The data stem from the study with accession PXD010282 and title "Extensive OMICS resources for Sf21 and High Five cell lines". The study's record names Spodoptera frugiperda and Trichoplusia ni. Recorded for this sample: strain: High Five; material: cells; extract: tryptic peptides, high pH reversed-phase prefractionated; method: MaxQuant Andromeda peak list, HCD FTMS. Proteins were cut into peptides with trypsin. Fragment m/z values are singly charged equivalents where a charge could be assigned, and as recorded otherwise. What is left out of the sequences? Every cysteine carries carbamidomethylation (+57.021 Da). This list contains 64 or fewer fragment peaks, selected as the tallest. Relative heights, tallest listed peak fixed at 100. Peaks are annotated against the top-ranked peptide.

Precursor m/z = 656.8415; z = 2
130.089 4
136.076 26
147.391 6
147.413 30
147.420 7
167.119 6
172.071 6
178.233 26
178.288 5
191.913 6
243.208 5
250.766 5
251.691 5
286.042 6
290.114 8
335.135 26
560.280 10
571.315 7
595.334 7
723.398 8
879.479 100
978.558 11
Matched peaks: 595.334: y5, 723.398: y6 +Q, 879.479: y8 +GV, 978.558: y9 +V, 571.315: y10^2 +Y, 172.071: b2 +GN, 335.135: b3 +Y, 136.076: imm(Y)
ID: GNYVGVQHSPVR (prob. 0.90)
Molecular formula: C57H89N19O17
Calculated monoisotopic mass: 1311.6684 Da
Explained intensity: 60%
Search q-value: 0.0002
From protein: Uncharacterized protein LOC113505025 (LOC113505025, A0A7E5WRU3)
Residues: 67-78
Taxon: Trichoplusia ni
Order taken from the database: G1-N2, G5-V6, H8-R12